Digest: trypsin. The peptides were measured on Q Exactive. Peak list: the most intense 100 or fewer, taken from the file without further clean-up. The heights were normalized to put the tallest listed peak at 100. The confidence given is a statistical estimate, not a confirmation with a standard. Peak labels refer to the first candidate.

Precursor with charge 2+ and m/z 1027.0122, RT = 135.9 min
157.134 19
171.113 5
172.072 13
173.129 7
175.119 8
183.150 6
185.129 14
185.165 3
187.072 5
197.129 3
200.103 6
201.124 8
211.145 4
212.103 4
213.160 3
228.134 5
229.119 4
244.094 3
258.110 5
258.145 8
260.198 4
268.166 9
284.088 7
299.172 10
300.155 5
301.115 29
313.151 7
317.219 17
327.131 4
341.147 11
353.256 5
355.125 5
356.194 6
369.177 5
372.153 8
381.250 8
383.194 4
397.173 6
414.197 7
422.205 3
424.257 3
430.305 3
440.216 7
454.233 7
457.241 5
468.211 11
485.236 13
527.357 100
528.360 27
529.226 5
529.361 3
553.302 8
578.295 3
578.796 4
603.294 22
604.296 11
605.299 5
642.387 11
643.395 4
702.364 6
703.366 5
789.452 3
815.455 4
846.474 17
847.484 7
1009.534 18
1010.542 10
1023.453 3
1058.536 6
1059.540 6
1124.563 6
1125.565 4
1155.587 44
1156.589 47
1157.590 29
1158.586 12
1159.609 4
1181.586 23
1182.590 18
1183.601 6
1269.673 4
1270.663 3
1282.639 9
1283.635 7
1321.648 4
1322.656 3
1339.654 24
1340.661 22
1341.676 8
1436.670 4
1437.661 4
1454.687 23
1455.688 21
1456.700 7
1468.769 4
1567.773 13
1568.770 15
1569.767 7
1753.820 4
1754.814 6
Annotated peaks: no assignments
Putative peptide: unidentified
Precursor neutral mass: 2052.010 Da